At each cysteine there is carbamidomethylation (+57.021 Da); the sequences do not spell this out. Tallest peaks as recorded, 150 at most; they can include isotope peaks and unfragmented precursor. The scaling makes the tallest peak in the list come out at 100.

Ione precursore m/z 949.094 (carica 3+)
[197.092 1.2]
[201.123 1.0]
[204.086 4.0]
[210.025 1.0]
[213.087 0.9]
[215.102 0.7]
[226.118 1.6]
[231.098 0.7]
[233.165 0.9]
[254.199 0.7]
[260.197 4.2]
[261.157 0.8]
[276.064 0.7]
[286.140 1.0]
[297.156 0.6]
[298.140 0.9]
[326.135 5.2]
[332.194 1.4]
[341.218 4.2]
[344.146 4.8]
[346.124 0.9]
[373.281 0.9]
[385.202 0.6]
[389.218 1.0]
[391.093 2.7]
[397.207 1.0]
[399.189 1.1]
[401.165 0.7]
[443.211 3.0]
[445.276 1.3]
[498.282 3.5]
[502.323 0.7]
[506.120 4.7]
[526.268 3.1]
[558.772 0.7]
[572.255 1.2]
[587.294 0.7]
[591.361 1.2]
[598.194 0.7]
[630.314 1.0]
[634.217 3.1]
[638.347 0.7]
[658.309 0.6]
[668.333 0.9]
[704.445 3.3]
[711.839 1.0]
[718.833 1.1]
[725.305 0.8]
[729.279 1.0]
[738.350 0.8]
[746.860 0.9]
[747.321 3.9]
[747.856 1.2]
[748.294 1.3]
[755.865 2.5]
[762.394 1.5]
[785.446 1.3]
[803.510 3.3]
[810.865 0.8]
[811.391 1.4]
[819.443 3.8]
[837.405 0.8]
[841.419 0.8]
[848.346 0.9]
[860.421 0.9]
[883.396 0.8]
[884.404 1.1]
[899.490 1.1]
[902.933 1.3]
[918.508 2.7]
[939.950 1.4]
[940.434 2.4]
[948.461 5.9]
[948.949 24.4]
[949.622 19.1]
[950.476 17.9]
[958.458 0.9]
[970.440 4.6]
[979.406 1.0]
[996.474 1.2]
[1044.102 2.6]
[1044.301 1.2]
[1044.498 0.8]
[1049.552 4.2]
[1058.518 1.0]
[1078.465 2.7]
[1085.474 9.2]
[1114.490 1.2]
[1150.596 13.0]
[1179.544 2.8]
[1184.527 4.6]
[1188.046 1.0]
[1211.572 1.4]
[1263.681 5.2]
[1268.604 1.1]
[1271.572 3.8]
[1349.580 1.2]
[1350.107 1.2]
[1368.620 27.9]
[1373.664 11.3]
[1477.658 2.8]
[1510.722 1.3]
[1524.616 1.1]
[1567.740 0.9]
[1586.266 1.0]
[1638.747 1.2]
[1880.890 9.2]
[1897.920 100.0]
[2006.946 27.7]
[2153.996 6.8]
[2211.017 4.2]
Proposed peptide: GVEVDGTGKDMPAGYPSVDSSNCFTVR (0.60)
Ion assignments: 1368.620 -> y12+, 1085.474 -> y9+, 970.440 -> y8+, 1184.527 -> y10+, 1271.572 -> y11+, 1477.658 -> b15+, 940.434 -> b10-H2O+, 286.140 -> b3+, 958.458 -> b10+, 883.396 -> y7+, 385.202 -> b4+, 658.309 -> b7+

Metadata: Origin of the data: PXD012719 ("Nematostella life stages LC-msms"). Sample species: Nematostella vectensis. Digestion: trypsin. The mass spectrometer was Q Exactive. Fragment m/z values are singly charged equivalents where a charge could be assigned, and as recorded otherwise.